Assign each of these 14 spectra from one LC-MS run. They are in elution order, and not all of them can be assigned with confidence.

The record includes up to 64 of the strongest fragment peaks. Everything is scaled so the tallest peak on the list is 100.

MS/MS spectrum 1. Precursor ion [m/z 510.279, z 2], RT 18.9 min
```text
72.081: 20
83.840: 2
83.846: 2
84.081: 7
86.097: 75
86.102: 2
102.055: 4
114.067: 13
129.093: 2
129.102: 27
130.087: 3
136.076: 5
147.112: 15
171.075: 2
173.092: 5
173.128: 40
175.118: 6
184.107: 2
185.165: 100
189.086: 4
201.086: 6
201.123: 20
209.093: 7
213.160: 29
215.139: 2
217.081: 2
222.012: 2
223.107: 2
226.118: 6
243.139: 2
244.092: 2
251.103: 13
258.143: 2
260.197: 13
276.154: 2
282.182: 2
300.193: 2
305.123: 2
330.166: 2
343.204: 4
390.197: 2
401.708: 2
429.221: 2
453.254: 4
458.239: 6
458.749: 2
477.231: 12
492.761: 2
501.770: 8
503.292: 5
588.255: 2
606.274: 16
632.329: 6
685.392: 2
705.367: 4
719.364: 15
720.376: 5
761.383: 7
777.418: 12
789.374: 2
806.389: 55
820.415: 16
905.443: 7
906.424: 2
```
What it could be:
* LVSIESNEK at M+1 (confidence 0.99)
Bond coverage: 7 of 8
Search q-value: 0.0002
Species: Psylliodes chrysocephalus
Peak assignments: 147.112 = y1 +K | 276.154 = y2 +E | 390.197 = y3 +N | 477.231 = y4 +S | 606.274 = y5 +E | 719.364 = y6 +I | 806.389 = y7 +S | 213.160 = b2 +LV | 300.193 = b3 +S | 129.102 = y1-H2O | 130.087 = y1-NH3 | 258.143 = y2-H2O | 588.255 = y5-H2O | 789.374 = y7-NH3 | 282.182 = b3-H2O | 185.165 = a2 | 173.128 = SI-CO internal | 189.086 = ES-CO internal | 201.123 = SI internal | 217.081 = ES internal | 244.092 = NE internal | 330.166 = SIE internal | 72.081 = immonium V | 84.081 = immonium K-NH3 | 86.097 = immonium L/I | 102.055 = immonium E

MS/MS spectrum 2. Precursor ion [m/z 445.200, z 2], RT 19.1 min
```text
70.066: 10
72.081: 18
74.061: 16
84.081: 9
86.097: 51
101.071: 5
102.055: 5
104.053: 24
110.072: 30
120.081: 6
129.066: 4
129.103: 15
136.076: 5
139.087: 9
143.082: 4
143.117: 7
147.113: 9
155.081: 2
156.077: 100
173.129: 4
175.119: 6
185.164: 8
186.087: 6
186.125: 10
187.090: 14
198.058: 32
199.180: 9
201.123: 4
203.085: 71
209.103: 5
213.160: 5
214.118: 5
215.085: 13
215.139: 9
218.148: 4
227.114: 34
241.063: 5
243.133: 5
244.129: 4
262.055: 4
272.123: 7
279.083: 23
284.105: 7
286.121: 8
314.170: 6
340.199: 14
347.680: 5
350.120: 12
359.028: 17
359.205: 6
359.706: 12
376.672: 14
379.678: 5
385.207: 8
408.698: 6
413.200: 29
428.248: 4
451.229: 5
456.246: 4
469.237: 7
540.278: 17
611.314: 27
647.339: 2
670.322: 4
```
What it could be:
* MM(ox)AAELAH (confidence 0.90)
* M(ox)MAAELAH (confidence 0.10)
Bond coverage: 7 of 7
Species: Psylliodes chrysocephalus
Peptide ends: one end was not made by the enzyme
Peak assignments under the best match: 156.077 = y1 +H | 227.114 = y2 +A | 340.199 = y3 +L | 469.237 = y4 +E | 540.278 = y5 +A | 611.314 = y6 +A | 379.678 = y7++ +M(ox) | 279.083 = b2 +MM(ox) | 350.120 = b3 +A | 209.103 = y2-H2O | 451.229 = y4-H2O | 347.680 = y7-CH4SO++ | 215.085 = b2-CH4SO | 286.121 = b3-CH4SO | 670.322 = b7-CH4SO | 413.200 = p-CH4SO++ | 143.082 = AA internal | 215.139 = EL-CO internal | 243.133 = EL internal | 272.123 = AAE internal | 314.170 = AEL internal | 385.207 = AAEL internal | 86.097 = immonium L/I | 102.055 = immonium E | 104.053 = immonium M | 110.072 = immonium H

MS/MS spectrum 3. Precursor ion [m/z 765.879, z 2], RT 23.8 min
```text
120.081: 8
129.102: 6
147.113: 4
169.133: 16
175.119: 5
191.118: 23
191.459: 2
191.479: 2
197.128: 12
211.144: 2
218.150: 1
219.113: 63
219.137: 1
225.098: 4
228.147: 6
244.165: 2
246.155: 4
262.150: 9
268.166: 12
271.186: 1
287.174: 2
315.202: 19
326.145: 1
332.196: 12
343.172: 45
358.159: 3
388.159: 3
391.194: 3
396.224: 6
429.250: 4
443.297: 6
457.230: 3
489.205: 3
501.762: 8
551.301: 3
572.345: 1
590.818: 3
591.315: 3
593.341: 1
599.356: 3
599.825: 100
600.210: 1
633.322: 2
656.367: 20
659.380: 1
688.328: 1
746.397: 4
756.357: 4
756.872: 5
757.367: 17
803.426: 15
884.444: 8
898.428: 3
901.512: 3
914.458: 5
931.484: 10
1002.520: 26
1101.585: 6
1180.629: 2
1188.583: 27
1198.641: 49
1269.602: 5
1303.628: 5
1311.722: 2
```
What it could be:
* RAN(deam)ALQNELEESR (confidence 0.99)
Bond coverage: 6 of 12
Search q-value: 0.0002
Species: Psylliodes chrysocephalus
Peak assignments: 175.119 = y1 +R | 262.150 = y2 +S | 391.194 = y3 +E | 633.322 = y5 +LE | 1188.583 = y10 | 1303.628 = y11 +N(deam) | 228.147 = b2 +RA | 343.172 = b3 +N(deam) | 898.428 = b8 | 1269.602 = b11 +LEE | 326.145 = b3-NH3 | 756.872 = p-H2O++ | 757.367 = p-NH3++

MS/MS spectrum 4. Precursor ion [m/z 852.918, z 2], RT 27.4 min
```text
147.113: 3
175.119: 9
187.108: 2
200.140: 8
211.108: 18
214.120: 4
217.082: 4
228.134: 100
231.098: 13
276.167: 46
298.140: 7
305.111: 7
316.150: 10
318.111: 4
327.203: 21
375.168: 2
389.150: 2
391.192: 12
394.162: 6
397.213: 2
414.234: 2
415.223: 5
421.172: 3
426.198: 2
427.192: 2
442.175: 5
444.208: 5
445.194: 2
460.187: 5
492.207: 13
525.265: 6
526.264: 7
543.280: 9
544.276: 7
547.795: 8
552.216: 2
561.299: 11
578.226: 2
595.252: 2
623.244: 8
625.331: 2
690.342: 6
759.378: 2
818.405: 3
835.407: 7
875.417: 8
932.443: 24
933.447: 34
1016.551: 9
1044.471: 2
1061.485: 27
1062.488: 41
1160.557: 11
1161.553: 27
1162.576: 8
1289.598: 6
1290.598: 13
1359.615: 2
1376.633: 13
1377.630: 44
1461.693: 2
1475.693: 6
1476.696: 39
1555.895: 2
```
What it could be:
* VQVSEVEGGQEGIDTR at M+2 (confidence 0.99)
Bond coverage: 13 of 15
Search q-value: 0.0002
Species: Psylliodes chrysocephalus
Peak assignments: 175.119 = y1 +R | 276.167 = y2 +T | 391.192 = y3 +D | 561.299 = y5 +GI | 690.342 = y6 +E | 818.405 = y7 +Q | 875.417 = y8 +G | 932.443 = y9 +G | 1061.485 = y10 +E | 1160.557 = y11 +V | 1289.598 = y12 +E | 1376.633 = y13 +S | 1475.693 = y14 +V | 228.134 = b2 +VQ | 327.203 = b3 +V | 414.234 = b4 +S | 543.280 = b5 +E | 544.276 = y5-NH3 | 211.108 = b2-NH3 | 397.213 = b4-NH3 | 525.265 = b5-H2O | 200.140 = a2 | 187.108 = VS internal | 217.082 = SE internal | 298.140 = VSE-H2O internal | 316.150 = VSE internal | 444.208 = QVSE internal | 445.194 = SEVE internal | 526.264 = b5-H2O isotope | 933.447 = y9 isotope | 1062.488 = y10 isotope | 1161.553 = y11 isotope | 1290.598 = y12 isotope | 1377.630 = y13 isotope | 1476.696 = y14 isotope

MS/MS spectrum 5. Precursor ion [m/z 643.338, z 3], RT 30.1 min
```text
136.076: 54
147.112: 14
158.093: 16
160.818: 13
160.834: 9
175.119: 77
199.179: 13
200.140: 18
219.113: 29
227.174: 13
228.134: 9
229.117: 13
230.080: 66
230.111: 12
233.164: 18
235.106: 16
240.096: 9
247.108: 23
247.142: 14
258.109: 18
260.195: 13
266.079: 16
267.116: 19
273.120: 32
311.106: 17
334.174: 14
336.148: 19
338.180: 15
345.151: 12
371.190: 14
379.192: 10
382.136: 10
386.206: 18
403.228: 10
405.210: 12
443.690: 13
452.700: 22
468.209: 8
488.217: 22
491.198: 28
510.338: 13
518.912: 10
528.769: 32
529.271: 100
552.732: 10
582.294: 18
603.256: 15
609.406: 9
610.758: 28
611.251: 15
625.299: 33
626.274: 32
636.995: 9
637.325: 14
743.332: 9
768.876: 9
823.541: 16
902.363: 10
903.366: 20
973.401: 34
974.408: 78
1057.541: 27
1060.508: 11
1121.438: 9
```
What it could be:
* HSEHPTTNAETLVHLLK at M+1 (confidence 0.99)
Bond coverage: 10 of 16
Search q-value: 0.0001
Species: Psylliodes chrysocephalus
Peak assignments: 147.112 = y1 +K | 260.195 = y2 +L | 510.338 = y4 +HL | 609.406 = y5 +V | 823.541 = y7 +TL | 491.198 = b4 | 345.151 = b6++ +PT | 452.700 = b8++ +TN | 488.217 = b9++ +A | 552.732 = b10++ +E | 603.256 = b11++ +T | 336.148 = b6-H2O++ | 443.690 = b8-H2O++ | 636.995 = p-H2O+++ | 637.325 = p-NH3+++

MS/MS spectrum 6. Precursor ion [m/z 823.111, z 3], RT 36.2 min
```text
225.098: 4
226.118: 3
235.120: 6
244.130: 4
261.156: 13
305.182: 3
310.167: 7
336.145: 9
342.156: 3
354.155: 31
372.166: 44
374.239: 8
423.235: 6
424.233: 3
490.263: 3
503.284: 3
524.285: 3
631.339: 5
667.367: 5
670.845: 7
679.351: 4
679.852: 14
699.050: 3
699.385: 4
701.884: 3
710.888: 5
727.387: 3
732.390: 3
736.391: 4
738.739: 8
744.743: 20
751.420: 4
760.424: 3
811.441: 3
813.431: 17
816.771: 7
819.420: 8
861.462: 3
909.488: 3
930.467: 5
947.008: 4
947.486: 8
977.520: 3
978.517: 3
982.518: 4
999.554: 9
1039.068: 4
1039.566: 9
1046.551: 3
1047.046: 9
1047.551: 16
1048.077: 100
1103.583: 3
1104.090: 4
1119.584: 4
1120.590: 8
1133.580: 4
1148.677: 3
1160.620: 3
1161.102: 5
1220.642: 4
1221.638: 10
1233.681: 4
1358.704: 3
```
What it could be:
* FSHPGLQRPLSISVQSTGAELNK at M+1 (confidence 0.99)
Bond coverage: 15 of 22
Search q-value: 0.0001
Species: Psylliodes chrysocephalus
Peak assignments: 261.156 = y2 +NK | 374.239 = y3 +L | 503.284 = y4 +E | 631.339 = y6 +GA | 732.390 = y7 +T | 819.420 = y8 +S | 947.486 = y9 +Q | 1046.551 = y10 +V | 1133.580 = y11 +S | 999.554 = y19++ | 1048.077 = y20++ +P | 744.743 = y21+++ +H | 372.166 = b3 +FSH | 1220.642 = b11 | 667.367 = b12++ +I | 710.888 = b13++ +S | 760.424 = b14++ +V | 947.008 = b18++ | 982.518 = b19++ +A | 1047.046 = b20++ +E | 1103.583 = b21++ +L | 1160.620 = b22++ +N | 244.130 = y2-NH3 | 930.467 = y9-NH3 | 1039.068 = y20-H2O++ | 1039.566 = y20-NH3++ | 354.155 = b3-H2O | 701.884 = b13-H2O++ | 751.420 = b14-H2O++ | 909.488 = b17-H2O++ | 816.771 = p-H2O+++ | 225.098 = SH internal | 235.120 = HP internal | 1047.551 = b20++ isotope | 1104.090 = b21++ isotope | 1221.638 = b11 isotope

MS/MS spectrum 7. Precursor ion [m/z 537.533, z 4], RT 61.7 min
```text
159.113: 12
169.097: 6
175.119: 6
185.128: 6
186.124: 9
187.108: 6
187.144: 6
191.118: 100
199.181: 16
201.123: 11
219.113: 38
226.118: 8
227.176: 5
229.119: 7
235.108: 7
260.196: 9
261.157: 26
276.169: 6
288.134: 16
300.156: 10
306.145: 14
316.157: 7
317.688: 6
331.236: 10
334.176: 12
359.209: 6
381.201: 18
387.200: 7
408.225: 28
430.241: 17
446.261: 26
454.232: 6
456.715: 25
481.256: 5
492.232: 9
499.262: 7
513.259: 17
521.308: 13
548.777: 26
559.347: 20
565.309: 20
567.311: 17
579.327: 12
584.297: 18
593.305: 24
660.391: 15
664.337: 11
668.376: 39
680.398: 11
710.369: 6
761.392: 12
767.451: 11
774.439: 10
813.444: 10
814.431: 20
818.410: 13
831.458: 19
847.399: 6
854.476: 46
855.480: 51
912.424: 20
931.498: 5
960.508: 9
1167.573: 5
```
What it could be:
* KHEALMSDLAAFGNTIDALK at M+2 (confidence 0.99)
Bond coverage: 13 of 19
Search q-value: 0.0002
Species: Psylliodes chrysocephalus
Peak assignments: 260.196 = y2 +LK | 331.236 = y3 +A | 446.261 = y4 +D | 559.347 = y5 +I | 660.391 = y6 +T | 774.439 = y7 +N | 831.458 = y8 +G | 579.327 = b5 | 710.369 = b6 +M | 912.424 = b8 +SD | 456.715 = b8++ | 513.259 = b9++ +L | 548.777 = b10++ +A | 1167.573 = b11 +A | 584.297 = b11++ | 813.444 = y8-H2O | 814.431 = y8-NH3 | 960.508 = y9-H2O | 481.256 = y9-NH3++ | 300.156 = DLA internal

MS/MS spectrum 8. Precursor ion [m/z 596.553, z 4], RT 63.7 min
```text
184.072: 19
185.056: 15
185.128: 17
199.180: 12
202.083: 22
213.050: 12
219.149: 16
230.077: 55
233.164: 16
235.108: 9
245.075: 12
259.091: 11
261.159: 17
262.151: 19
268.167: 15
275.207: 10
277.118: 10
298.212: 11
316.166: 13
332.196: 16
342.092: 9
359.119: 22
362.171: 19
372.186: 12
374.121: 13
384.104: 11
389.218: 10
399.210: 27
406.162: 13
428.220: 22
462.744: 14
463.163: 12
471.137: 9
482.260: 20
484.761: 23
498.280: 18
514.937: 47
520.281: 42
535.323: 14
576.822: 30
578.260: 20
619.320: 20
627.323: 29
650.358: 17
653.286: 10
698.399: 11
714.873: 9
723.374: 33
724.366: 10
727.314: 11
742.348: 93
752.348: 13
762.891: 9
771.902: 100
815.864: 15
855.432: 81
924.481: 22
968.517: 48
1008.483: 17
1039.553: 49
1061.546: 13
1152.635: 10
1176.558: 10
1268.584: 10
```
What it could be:
* VFDMSFIPGLVDHPEYPYKK at M+1 (confidence 0.99)
Bond coverage: 9 of 19
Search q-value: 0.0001
Species: Psylliodes chrysocephalus
Peak assignments: 275.207 = y2 +KK | 535.323 = y4 +PY | 268.167 = y4++ | 924.481 = y7 +PEY | 462.744 = y7++ | 1061.546 = y8 +H | 1176.558 = y9 +D | 723.374 = y12++ +GLV | 771.902 = y13++ +P | 514.937 = y13+++ | 362.171 = b3 +VFD | 727.314 = b6 +MSF | 762.891 = y13-H2O++ | 219.149 = a2 | 389.218 = PYK internal | 482.260 = PGLVD internal | 619.320 = PGLVDH internal

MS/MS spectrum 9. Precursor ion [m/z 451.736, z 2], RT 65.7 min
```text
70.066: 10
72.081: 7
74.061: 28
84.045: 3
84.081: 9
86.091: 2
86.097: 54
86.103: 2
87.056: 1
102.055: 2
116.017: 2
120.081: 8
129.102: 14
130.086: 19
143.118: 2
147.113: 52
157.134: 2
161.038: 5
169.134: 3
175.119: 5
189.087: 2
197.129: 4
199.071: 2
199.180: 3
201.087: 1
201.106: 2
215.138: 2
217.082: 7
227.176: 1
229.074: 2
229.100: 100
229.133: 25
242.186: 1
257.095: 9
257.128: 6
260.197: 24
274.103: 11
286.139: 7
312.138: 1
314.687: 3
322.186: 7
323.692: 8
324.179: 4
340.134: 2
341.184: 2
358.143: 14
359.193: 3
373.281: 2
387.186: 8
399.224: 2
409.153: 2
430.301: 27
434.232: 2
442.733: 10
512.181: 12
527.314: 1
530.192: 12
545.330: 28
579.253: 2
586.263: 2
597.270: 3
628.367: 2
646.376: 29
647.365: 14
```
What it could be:
* C(pyrocam)LTDGLIK (confidence 0.75)
* something unlisted (confidence 0.25)
Peak assignments: 147.113 = y1 +K | 260.197 = y2 +I | 373.281 = y3 +L | 430.301 = y4 +G | 545.330 = y5 +D | 646.376 = y6 +T | 323.692 = y6++ | 257.095 = b2 +C(pyrocam)L | 358.143 = b3 +T | 530.192 = b5 +DG | 129.102 = y1-H2O | 130.086 = y1-NH3 | 242.186 = y2-H2O | 527.314 = y5-H2O | 628.367 = y6-H2O | 314.687 = y6-H2O++ | 340.134 = b3-H2O | 512.181 = b5-H2O | 116.017 = a1 | 229.100 = a2 | 442.733 = p-H2O++ | 189.087 = TD-CO internal | 197.129 = LT-H2O internal | 199.071 = TD-H2O internal | 199.180 = LI-CO internal | 215.138 = LT internal | 217.082 = TD internal | 227.176 = LI internal | 274.103 = TDG internal | 286.139 = DGL internal | 387.186 = LTDG internal | 399.224 = DGLI internal | 74.061 = immonium T | 84.081 = immonium K-NH3 | 86.097 = immonium L/I

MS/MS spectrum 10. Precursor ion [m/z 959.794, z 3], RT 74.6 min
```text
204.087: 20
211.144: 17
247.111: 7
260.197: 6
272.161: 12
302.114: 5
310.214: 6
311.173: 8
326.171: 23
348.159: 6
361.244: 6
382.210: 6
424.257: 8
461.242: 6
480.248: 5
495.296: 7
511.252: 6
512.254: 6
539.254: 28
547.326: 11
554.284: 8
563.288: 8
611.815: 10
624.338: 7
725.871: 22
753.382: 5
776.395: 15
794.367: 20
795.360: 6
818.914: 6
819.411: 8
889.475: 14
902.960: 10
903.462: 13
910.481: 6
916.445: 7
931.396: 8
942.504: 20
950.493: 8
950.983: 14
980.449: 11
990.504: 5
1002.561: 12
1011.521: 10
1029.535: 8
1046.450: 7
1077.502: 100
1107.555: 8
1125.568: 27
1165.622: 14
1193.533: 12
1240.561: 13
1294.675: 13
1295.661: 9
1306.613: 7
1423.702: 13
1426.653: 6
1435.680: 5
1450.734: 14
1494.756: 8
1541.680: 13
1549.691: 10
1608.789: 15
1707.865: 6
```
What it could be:
* SPYLLQHATNPIDWYPWGQEAFDK at M+1 (confidence 0.99)
Bond coverage: 13 of 23
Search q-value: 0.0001
Species: Psylliodes chrysocephalus
Peak assignments: 480.248 = y4 | 794.367 = y7 +GQE | 980.449 = y8 +W | 1077.502 = y9 +P | 539.254 = y9++ | 1240.561 = y10 +Y | 1426.653 = y11 +W | 1541.680 = y12 +D | 348.159 = b3 +SPY | 461.242 = b4 +L | 910.481 = b8 | 1011.521 = b9 +T | 1125.568 = b10 +N | 563.288 = b10++ | 611.815 = b11++ +P | 1450.734 = b13 +ID | 725.871 = b13++ | 818.914 = b14++ +W | 1107.555 = b10-H2O | 554.284 = b10-H2O++ | 211.144 = PI internal | 302.114 = DW internal | 326.171 = PID internal | 512.254 = PIDW internal | 819.411 = b14++ isotope

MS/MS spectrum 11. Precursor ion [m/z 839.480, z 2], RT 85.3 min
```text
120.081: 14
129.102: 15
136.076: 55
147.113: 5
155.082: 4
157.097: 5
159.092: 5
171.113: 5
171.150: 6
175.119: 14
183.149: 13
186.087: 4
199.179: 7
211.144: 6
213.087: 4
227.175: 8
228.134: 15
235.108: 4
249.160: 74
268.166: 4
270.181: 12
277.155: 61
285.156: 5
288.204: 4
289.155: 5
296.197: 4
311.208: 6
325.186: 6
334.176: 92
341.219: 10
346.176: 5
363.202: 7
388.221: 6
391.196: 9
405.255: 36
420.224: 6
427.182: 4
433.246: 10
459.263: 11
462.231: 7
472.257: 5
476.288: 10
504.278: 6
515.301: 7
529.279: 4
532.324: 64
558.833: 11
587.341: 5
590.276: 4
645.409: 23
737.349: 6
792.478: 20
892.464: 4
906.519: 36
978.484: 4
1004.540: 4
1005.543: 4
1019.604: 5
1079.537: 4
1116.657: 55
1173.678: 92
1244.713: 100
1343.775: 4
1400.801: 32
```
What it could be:
* YLGVAGPINFLPFLR at M+1 (confidence 0.99)
Bond coverage: 12 of 14
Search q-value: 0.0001
Species: Psylliodes chrysocephalus
Peak assignments: 175.119 = y1 +R | 288.204 = y2 +L | 532.324 = y4 +PF | 645.409 = y5 +L | 792.478 = y6 +F | 906.519 = y7 +N | 1019.604 = y8 +I | 1116.657 = y9 +P | 558.833 = y9++ | 1173.678 = y10 +G | 587.341 = y10++ | 1244.713 = y11 +A | 1343.775 = y12 +V | 1400.801 = y13 +G | 277.155 = b2 +YL | 334.176 = b3 +G | 433.246 = b4 +V | 504.278 = b5 +A | 515.301 = y4-NH3 | 249.160 = a2 | 476.288 = a5 | 129.102 = GV-CO internal | 155.082 = GP internal | 157.097 = GV internal | 171.113 = LG internal | 183.149 = PI-CO internal | 211.144 = PI internal | 228.134 = IN internal | 268.166 = GPI internal | 270.181 = LGV internal | 285.156 = GVAG internal | 325.186 = PIN internal | 341.219 = LGVA internal | 472.257 = PINF internal | 120.081 = immonium F | 136.076 = immonium Y

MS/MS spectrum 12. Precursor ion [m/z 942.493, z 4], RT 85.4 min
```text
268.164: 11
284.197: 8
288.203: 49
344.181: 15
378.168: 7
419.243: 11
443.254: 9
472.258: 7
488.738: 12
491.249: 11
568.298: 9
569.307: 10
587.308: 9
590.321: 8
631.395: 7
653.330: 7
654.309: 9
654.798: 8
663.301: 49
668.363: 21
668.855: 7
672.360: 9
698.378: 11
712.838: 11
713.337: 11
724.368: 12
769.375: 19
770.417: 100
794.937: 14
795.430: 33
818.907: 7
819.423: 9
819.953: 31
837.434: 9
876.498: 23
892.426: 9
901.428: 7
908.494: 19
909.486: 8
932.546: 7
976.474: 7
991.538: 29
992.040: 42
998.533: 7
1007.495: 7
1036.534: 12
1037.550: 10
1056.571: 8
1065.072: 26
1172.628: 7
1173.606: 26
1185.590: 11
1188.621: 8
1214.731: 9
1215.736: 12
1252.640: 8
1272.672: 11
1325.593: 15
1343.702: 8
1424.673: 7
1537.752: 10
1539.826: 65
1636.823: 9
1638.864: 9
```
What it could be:
* VLPLAHPMSQNFSDVFTELVPVAVHQALASYDIR at M+2 (confidence 0.99)
Bond coverage: 17 of 33
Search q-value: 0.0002
Species: Psylliodes chrysocephalus
Peak assignments: 288.203 = y2 +IR | 653.330 = y5 +SYD | 724.368 = y6 +A | 837.434 = y7 +L | 908.494 = y8 +A | 1036.534 = y9 +Q | 1173.606 = y10 +H | 587.308 = y10++ | 1272.672 = y11 +V | 1343.702 = y12 +A | 672.360 = y12++ | 1539.826 = y14 +PV | 770.417 = y14++ | 819.953 = y15++ +V | 876.498 = y16++ +L | 991.538 = y18++ +TE | 1065.072 = y19++ +F | 631.395 = b6 | 1188.621 = b11 | 1537.752 = b14 +FSD | 769.375 = b14++ | 1636.823 = b15 +V | 818.907 = b15++ | 1007.495 = b18++ +FTE | 819.423 = y7-H2O | 1056.571 = b10-H2O | 268.164 = PVA internal | 344.181 = TEL internal | 378.168 = FTE internal | 419.243 = PLAH internal | 443.254 = TELV internal | 491.249 = FTEL internal | 992.040 = y18++ isotope

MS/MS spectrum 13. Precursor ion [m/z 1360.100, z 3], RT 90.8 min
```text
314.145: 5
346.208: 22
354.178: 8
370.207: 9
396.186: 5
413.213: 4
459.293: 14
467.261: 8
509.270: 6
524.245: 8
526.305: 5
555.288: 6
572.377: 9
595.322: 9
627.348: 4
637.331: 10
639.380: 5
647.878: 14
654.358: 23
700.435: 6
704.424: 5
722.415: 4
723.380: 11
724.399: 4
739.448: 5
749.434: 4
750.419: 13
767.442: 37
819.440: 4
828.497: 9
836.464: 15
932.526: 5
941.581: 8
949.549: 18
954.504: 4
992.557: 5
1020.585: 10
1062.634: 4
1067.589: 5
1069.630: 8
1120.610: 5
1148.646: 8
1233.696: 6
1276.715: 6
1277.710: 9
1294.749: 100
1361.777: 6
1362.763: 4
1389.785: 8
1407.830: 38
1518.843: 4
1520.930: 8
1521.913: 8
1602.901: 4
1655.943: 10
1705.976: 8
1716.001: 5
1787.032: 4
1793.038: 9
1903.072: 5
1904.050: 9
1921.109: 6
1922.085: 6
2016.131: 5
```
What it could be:
* IQQGQVLPQQLQQLLAQ(deam)QIQSGQILPQQLQQLLAQK at M+1 (confidence 0.35)
* IQQGQVLPQQLQQLLAQQ(deam)IQSGQILPQQLQQLLAQK at M+1 (confidence 0.25)
* IQQGQVLPQQLQQLLAQQIQ(deam)SGQILPQQLQQLLAQK at M+1 (confidence 0.15)
* IQQGQVLPQQLQQLLAQQIQSGQILPQQLQQLLAQK at M+2 (confidence 0.15)
Species: Psylliodes chrysocephalus
Peak assignments under the best match: 346.208 = y3 +AQK | 459.293 = y4 +L | 572.377 = y5 +L | 700.435 = y6 +Q | 828.497 = y7 +Q | 941.581 = y8 +L | 1069.630 = y9 +Q | 1294.749 = y11 +PQ | 647.878 = y11++ | 1407.830 = y12 +L | 704.424 = y12++ | 1520.930 = y13 +I | 1705.976 = y15 +GQ | 1793.038 = y16 +S | 1921.109 = y17 +Q | 1655.943 = y29++ | 370.207 = b3 +IQQ | 555.288 = b5 +GQ | 654.358 = b6 +V | 767.442 = b7 +L | 992.557 = b9 +PQ | 1120.610 = b10 +Q | 1233.696 = b11 +L | 1361.777 = b12 +Q | 1602.901 = b14 +QL | 1716.001 = b15 +L | 1787.032 = b16 +A | 1277.710 = y11-NH3 | 1903.072 = y17-H2O | 1904.050 = y17-NH3 | 2016.131 = y18-H2O | 637.331 = b6-NH3 | 749.434 = b7-H2O | 750.419 = b7-NH3 | 739.448 = a7 | 314.145 = QQG internal | 354.178 = PQQ internal | 413.213 = QGQV internal | 467.261 = LPQQ internal | 595.322 = PQQLQ internal | 723.380 = PQQLQQ internal

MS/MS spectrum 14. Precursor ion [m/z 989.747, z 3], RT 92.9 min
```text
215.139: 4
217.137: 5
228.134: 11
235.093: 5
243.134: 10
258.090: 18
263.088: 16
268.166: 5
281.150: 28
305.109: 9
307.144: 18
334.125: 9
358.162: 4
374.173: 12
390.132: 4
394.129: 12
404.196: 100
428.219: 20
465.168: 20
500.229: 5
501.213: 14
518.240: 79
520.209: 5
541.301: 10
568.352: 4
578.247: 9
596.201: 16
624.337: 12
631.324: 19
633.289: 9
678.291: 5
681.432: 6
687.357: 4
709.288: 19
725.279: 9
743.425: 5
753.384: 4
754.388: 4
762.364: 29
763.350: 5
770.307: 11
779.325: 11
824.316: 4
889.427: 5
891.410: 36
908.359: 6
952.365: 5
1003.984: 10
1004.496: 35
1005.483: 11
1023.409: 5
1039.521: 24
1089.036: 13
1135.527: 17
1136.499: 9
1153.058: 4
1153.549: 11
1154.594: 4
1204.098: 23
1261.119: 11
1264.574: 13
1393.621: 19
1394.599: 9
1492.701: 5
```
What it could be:
* MMMAM(ox)IDQAC(cam)SSTVEEMLEMLNPC(cam)K at M+1 (confidence 0.90)
* MMMAMIDQAC(cam)SSTVEEM(ox)LEMLNPC(cam)K at M+1 (confidence 0.05)
Bond coverage: 15 of 24
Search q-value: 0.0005
Species: Psylliodes chrysocephalus
Peak assignments under the best match: 307.144 = y2 +C(cam)K | 404.196 = y3 +P | 518.240 = y4 +N | 631.324 = y5 +L | 762.364 = y6 +M | 891.410 = y7 +E | 1004.496 = y8 +L | 1135.527 = y9 +M | 1264.574 = y10 +E | 1393.621 = y11 +E | 1492.701 = y12 +V | 263.088 = b2 +MM | 394.129 = b3 +M | 465.168 = b4 +A | 725.279 = b6 +M(ox)I | 500.229 = y4-H2O | 501.213 = y4-NH3 | 235.093 = a2 | 215.139 = LE-CO internal | 228.134 = LN internal | 243.134 = LE internal | 258.090 = PC(cam) internal | 334.125 = MMA internal | 358.162 = VEE internal | 374.173 = EML internal | 390.132 = EEM internal

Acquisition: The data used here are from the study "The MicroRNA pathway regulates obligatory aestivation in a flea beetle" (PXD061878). Sample from Psylliodes chrysocephalus. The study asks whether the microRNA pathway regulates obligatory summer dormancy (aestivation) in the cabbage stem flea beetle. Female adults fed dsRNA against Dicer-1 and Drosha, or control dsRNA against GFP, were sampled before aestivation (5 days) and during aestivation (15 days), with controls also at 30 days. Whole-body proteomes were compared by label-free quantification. Experimental condition: material: whole body, adult females (pool of 4). enzyme=trypsin. MS/MS on Q Exactive, fragmentation by HCD.